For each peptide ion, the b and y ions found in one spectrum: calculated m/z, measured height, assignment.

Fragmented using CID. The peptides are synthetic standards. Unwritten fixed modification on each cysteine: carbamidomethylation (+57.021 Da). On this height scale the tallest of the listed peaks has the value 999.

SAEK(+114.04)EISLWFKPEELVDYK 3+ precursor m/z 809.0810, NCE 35
288.119 : 30 <b3> / 310.176 : 450 <y2> / 330.153 : 10 <b5 2+>
425.203 : 80 <y3> / 448.224 : 10 <y7 2+> / 486.753 : 30 <b8 2+>
496.750 : 110 <y8 2+> / 524.271 : 30 <y4> / 530.257 : 130 <b4>
560.798 : 120 <y9 2+> / 579.793 : 20 <b9 2+> / 634.332 : 120 <y10 2+>
637.356 : 70 <y5> / 653.327 : 20 <b10 2+> / 659.299 : 130 <b5>
717.375 : 50 <b11 2+> / 727.372 : 290 <y11 2+> / 765.901 : 100 <b12 2+>
766.398 : 160 <y6> / 772.384 : 340 <b6> / 783.914 : 130 <y12 2+>
827.430 : 669 <y13 2+> / 830.422 : 40 <b13 2+> / 859.416 : 60 <b7>
883.972 : 629 <y14 2+> / 895.441 : 60 <y7> / 948.493 : 440 <y15 2+>
951.486 : 60 <b15 2+> / 972.500 : 190 <b8> / 992.494 : 999 <y8>
1001.020 : 70 <b16 2+> / 1058.533 : 639 <b17 2+> / 1069.562 : 649 <y16 2+>
1120.589 : 110 <y9> / 1134.083 : 300 <y17 2+> / 1140.065 : 30 <b18 2+>
1158.579 : 160 <b9> / 1267.657 : 80 <y10> / 1305.647 : 170 <b10>
1433.742 : 30 <b11> / 1453.736 : 30 <y11>

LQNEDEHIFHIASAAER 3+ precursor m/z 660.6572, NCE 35
242.150 : 80 <b2> / 267.138 : 10 <y5 2+> / 304.162 : 30 <y2>
356.193 : 20 <b3> / 359.198 : 40 <y7 2+> / 375.199 : 60 <y3>
427.728 : 70 <y8 2+> / 433.686 : 20 <b7 2+> / 446.236 : 30 <y4>
485.235 : 20 <b4> / 501.262 : 140 <y9 2+> / 533.268 : 120 <y5>
557.804 : 20 <y10 2+> / 563.762 : 10 <b9 2+> / 600.262 : 30 <b5>
604.305 : 400 <y6> / 626.333 : 130 <y11 2+> / 632.291 : 270 <b10 2+>
688.833 : 140 <b11 2+> / 690.855 : 100 <y12 2+> / 717.389 : 160 <y7>
724.352 : 70 <b12 2+> / 729.305 : 20 <b6> / 748.368 : 210 <y13 2+>
767.868 : 20 <b13 2+> / 803.386 : 190 <b14 2+> / 812.889 : 140 <y14 2+>
838.905 : 40 <b15 2+> / 854.448 : 50 <y8> / 866.364 : 100 <b7>
869.911 : 999 <y15 2+> / 903.426 : 50 <b16 2+> / 933.940 : 40 <y16 2+>
979.448 : 50 <b8> / 1001.516 : 60 <y9> / 1114.600 : 30 <y10>
1126.516 : 20 <b9>

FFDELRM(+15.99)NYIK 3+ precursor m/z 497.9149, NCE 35
295.144 : 60 <b2> / 410.171 : 20 <b3> / 420.723 : 10 <y6 2+>
477.266 : 80 <y7 2+> / 478.221 : 90 <b7 2+> / 539.214 : 20 <b4>
541.787 : 40 <y8 2+> / 599.300 : 999 <y9 2+> / 616.774 : 10 <b9 2+>
672.834 : 180 <y10 2+> / 673.316 : 180 <b10 2+>

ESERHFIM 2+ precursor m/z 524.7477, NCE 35
263.142 : 100 <y2> / 320.146 : 10 <b5 2+> / 352.189 : 30 <y5 2+>
393.680 : 509 <b6 2+> / 410.211 : 30 <y3> / 416.710 : 20 <y6 2+>
450.222 : 999 <b7 2+> / 460.226 : 110 <y7 2+> / 502.226 : 40 <b4>
547.270 : 20 <y4> / 639.284 : 130 <b5> / 703.371 : 70 <y5>
786.353 : 250 <b6> / 832.413 : 10 <y6> / 899.437 : 50 <b7>

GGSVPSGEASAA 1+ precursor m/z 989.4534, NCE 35
485.235 : 10 <b6> / 671.299 : 100 <b8> / 689.310 : 999 <y8>
742.337 : 70 <b9> / 788.378 : 50 <y9> / 829.369 : 100 <b10>
875.411 : 20 <y10> / 900.406 : 280 <b11>

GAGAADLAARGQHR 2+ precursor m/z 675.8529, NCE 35
312.178 : 20 <y2> / 328.162 : 10 <b5> / 398.220 : 10 <y7 2+>
440.236 : 10 <y3> / 443.188 : 10 <b6> / 454.762 : 999 <y8 2+>
497.258 : 130 <y4> / 512.276 : 50 <y9 2+> / 547.794 : 20 <y10 2+>
556.273 : 20 <b7> / 583.313 : 20 <y11 2+> / 588.797 : 50 <b13 2+>
611.824 : 110 <y12 2+> / 627.310 : 30 <b8> / 647.342 : 20 <y13 2+>
653.359 : 40 <y5> / 795.433 : 10 <y7> / 854.448 : 60 <b10>
908.517 : 10 <y8> / 911.469 : 20 <b11> / 1039.528 : 70 <b12>
1176.587 : 340 <b13>

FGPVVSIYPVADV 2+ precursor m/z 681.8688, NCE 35
233.113 : 40 <y2> / 304.150 : 30 <y3> / 401.218 : 50 <b4>
500.271 : 609 <y5> / 587.319 : 30 <b6> / 663.335 : 999 <y6>
700.403 : 500 <b7> / 776.419 : 30 <y7> / 863.451 : 609 <y8>
962.519 : 70 <y9> / 1059.587 : 90 <b10> / 1130.625 : 130 <b11>
1215.662 : 10 <y12> / 1245.651 : 60 <b12>

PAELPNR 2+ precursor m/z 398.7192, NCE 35
169.097 : 400 <b2> / 175.119 : 30 <y1> / 289.162 : 20 <y2>
298.140 : 400 <b3> / 350.193 : 10 <y6 2+> / 386.215 : 829 <y3>
411.224 : 290 <b4> / 499.299 : 370 <y4> / 628.341 : 999 <y5>
699.378 : 300 <y6>

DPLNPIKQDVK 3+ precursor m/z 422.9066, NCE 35
147.113 : 50 <y1> / 213.087 : 120 <b2> / 245.137 : 20 <y4 2+>
246.181 : 470 <y2> / 309.184 : 20 <y5 2+> / 326.171 : 380 <b3>
361.208 : 70 <y3> / 365.727 : 160 <y6 2+> / 389.727 : 100 <b7 2+>
414.253 : 70 <y7 2+> / 440.214 : 20 <b4> / 453.756 : 80 <b8 2+>
471.274 : 999 <y8 2+> / 489.267 : 200 <y4> / 511.269 : 519 <b9 2+>
527.816 : 589 <y9 2+> / 537.267 : 280 <b5> / 560.803 : 70 <b10 2+>
576.343 : 340 <y10 2+> / 617.362 : 10 <y5> / 730.446 : 20 <y6>
778.446 : 20 <b7>

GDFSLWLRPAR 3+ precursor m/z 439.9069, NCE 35
173.056 : 60 <b2> / 250.159 : 30 <y4 2+> / 306.701 : 50 <y5 2+>
320.124 : 30 <b3> / 343.209 : 120 <y3> / 399.740 : 180 <y6 2+>
407.156 : 20 <b4> / 456.282 : 210 <y7 2+> / 488.256 : 70 <b8 2+>
499.310 : 210 <y4> / 520.240 : 20 <b5> / 573.333 : 999 <y9 2+>

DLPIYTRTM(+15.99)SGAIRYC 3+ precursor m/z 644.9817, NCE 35
537.739 : 67 <y9 2+> / 602.318 : 67 <b5> / 611.297 : 133 <y4>
615.790 : 67 <y10 2+> / 626.306 : 133 <b11 2+> / 666.313 : 266 <y11 2+>
747.845 : 466 <y12 2+> / 804.387 : 200 <y13 2+> / 826.388 : 67 <y7>
852.913 : 999 <y14 2+> / 877.948 : 133 <b15 2+>

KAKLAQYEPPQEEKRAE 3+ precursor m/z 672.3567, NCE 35
219.098 : 30 <y2> / 328.234 : 20 <b3> / 375.199 : 30 <y3>
441.318 : 20 <b4> / 445.222 : 20 <y7 2+> / 466.764 : 30 <b8 2+>
493.749 : 170 <y8 2+> / 503.294 : 80 <y4> / 512.355 : 40 <b5>
515.290 : 50 <b9 2+> / 542.275 : 999 <y9 2+> / 563.816 : 30 <b10 2+>
606.796 : 150 <y10 2+> / 627.846 : 30 <b11 2+> / 632.336 : 50 <y5>
640.414 : 90 <b6> / 688.328 : 40 <y11 2+> / 692.367 : 30 <b12 2+>
752.357 : 50 <y12 2+> / 756.888 : 60 <b13 2+> / 761.379 : 70 <y6>
787.876 : 210 <y13 2+> / 803.477 : 40 <b7> / 820.936 : 20 <b14 2+>
844.418 : 170 <y14 2+> / 889.437 : 50 <y7> / 898.986 : 310 <b15 2+>
908.465 : 120 <y15 2+> / 932.520 : 450 <b8> / 934.505 : 410 <b16 2+>
943.984 : 240 <y16 2+> / 986.490 : 110 <y8> / 1029.573 : 10 <b9>
1083.543 : 160 <y9>

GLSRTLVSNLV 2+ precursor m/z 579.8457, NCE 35
231.170 : 30 <y2> / 345.213 : 20 <y3> / 414.246 : 60 <b4>
432.245 : 130 <y4> / 451.277 : 10 <y8 2+> / 464.764 : 80 <b9 2+>
494.793 : 20 <y9 2+> / 515.294 : 10 <b5> / 521.306 : 999 <b10 2+>
531.314 : 60 <y5> / 551.335 : 70 <y10 2+> / 628.378 : 100 <b6>
727.446 : 440 <b7> / 814.478 : 60 <b8> / 928.521 : 110 <b9>
988.579 : 10 <y9> / 1041.605 : 20 <b10>

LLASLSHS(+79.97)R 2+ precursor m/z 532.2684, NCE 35
175.119 : 110 <y1> / 227.175 : 539 <b2> / 283.608 : 30 <y4 2+>
298.213 : 210 <b3> / 340.150 : 50 <y5 2+> / 342.117 : 80 <y2>
361.713 : 210 <b7 2+> / 383.666 : 80 <y6 2+> / 385.245 : 170 <b4>
419.184 : 999 <y7 2+> / 445.213 : 90 <b8 2+> / 475.726 : 330 <y8 2+>
479.176 : 90 <y3> / 498.329 : 490 <b5> / 566.208 : 360 <y4>
585.361 : 70 <b6> / 679.292 : 120 <y5> / 722.420 : 120 <b7>
766.324 : 330 <y6> / 837.361 : 569 <y7> / 889.418 : 140 <b8>
950.445 : 20 <y8>